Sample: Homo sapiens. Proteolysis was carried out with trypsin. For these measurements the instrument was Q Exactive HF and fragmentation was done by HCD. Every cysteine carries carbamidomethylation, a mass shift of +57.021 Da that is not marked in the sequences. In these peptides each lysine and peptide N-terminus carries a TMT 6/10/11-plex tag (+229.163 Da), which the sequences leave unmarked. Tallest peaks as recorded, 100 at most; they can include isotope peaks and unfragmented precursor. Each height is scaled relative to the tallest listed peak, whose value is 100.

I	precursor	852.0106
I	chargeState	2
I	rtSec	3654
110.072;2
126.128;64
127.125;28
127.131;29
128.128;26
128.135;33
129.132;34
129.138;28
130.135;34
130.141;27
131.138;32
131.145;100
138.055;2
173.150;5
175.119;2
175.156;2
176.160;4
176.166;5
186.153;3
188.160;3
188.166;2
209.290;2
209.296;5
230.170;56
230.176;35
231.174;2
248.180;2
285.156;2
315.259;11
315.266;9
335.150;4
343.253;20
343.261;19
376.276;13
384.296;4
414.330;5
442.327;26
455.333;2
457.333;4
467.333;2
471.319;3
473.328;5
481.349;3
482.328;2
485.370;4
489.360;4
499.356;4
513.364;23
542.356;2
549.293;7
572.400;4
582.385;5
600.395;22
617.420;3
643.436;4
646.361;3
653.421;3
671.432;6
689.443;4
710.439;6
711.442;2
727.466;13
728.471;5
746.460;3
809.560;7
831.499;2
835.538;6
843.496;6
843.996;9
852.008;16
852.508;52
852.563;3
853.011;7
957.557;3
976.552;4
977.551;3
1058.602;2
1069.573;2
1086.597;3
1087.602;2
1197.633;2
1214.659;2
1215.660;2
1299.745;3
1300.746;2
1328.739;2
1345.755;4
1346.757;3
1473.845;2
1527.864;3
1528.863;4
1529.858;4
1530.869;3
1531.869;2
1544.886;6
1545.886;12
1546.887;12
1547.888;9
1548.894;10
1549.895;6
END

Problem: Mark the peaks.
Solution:
ion	m/z
y1+	376.28
y2+	489.36
y3+	617.42
y4+	746.46
y6+	976.55
b1+	343.25
b2+	499.36
b4+	727.47
b6+	957.56
b7+	1086.60
b8+	1214.66
y3-NH3+	600.40
b2-H2O+	481.35
b2-NH3+	482.33
b4-NH3+	710.44
b7-NH3+	1069.57
b8-NH3+	1197.63
a1+	315.26
a7+	1058.60
prec-NH3++	843.50
prec++	852.01
tag ion	230.17
reporter	126.13
reporter	127.13
reporter	127.13
reporter	128.13
reporter	128.14
reporter	129.13
reporter	129.14
reporter	130.14
reporter	130.14
reporter	131.14
reporter	131.15
tag ion isotope	231.17
b4-NH3+ isotope	711.44
b4+ isotope	728.47
prec-NH3++ isotope	844.00
y6+ isotope	977.55
b7+ isotope	1087.60
b8+ isotope	1215.66

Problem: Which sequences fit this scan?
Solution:
* IRLDTEEQLK - 99%